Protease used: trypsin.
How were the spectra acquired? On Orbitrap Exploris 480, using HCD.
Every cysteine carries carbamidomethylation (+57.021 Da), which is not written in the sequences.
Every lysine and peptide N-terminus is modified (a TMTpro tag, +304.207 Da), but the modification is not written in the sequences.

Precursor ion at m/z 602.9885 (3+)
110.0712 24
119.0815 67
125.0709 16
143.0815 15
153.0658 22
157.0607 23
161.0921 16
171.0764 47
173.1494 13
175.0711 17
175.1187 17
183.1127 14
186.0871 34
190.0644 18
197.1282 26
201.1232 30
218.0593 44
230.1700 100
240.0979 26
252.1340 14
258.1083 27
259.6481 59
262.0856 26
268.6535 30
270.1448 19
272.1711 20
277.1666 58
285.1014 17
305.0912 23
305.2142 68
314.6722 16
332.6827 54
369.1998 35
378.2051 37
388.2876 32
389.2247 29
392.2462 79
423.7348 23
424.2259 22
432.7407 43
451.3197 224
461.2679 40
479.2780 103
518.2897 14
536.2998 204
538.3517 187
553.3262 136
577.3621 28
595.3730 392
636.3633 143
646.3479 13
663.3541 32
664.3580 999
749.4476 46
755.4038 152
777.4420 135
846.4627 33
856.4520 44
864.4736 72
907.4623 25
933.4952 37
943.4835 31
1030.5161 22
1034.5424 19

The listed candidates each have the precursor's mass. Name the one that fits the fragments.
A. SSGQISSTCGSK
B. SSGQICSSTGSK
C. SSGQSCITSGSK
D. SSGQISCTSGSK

Answer: A (SSGQISSTCGSK). How many b and y ions match? 14 for A, 9 for B, 7 for C and 11 for D.

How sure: 0.99
Assignments: 451.32 y1, 538.35 y2, 595.37 y3, 755.40 y4, 378.21 y4 2+, 856.45 y5, 943.48 y6, 1030.52 y7, 392.25 b1, 479.28 b2, 536.30 b3, 664.36 b4, 777.44 b5, 864.47 b6, 577.36 y3-H2O, 369.20 y4-H2O 2+, 461.27 b2-H2O, 518.29 b3-H2O, 646.35 b4-H2O, 846.46 b6-H2O, 933.50 b7-H2O, 1034.54 b8-H2O, 636.36 a4, 749.45 a5, 157.06 internal SS-H2O, 175.07 internal SS, 183.11 internal IS-H2O, 186.09 internal GQ, 190.06 internal CG-CO, 201.12 internal IS, 218.06 internal CG, 262.09 internal TC, 305.09 internal CGS, 305.21 intact tag